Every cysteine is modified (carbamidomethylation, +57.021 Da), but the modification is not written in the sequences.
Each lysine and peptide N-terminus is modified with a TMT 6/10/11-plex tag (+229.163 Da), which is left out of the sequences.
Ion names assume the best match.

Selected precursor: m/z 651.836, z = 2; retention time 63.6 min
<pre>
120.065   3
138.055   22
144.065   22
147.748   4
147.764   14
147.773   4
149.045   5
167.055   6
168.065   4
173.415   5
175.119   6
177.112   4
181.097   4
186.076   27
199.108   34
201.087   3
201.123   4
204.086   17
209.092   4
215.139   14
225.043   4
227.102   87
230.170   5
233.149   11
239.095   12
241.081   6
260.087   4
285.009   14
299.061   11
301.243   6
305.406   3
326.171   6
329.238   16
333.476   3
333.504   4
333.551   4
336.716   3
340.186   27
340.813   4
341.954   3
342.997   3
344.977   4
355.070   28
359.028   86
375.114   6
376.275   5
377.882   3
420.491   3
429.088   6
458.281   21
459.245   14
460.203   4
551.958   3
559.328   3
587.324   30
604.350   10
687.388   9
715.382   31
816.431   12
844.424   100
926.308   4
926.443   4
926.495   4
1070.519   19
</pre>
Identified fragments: 120.065 -> y1; 233.149 -> y2; 459.245 -> y4; 329.238 -> b1; 458.281 -> b2; 587.324 -> b3; 715.382 -> b4; 844.424 -> b5; 1070.519 -> b7; 215.139 -> y2-H2O; 301.243 -> a1; 559.328 -> a3; 687.388 -> a4; 816.431 -> a5; 340.186 -> internal PEL; 230.170 -> whole tag
Top hit: VEEQEPELT
Reliability: 99%
Close rivals: none
PTMs: only the fixed ones | Calculated mass: 1301.6554 Da | Precursor neutral mass: 1301.657 Da | Specificity: one end was not made by the enzyme | Stretches of unproven order: P6-E7

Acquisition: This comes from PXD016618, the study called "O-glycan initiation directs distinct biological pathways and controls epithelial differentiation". The sample under study is from Homo sapiens. Sample conditions: run type: fraction series; strain: HaCaT; material: keratinocyte cell line; extract: Jacalin lectin enriched desialylated O-glycopeptides; method: TMT10plex, Orbitrap Fusion, HCD/ETD; mixed conditions: wild type, GALNT1 knockout, GALNT2 knockout, GALNT3 knockout (three clones each); fraction: high pH wash. Digest: trypsin.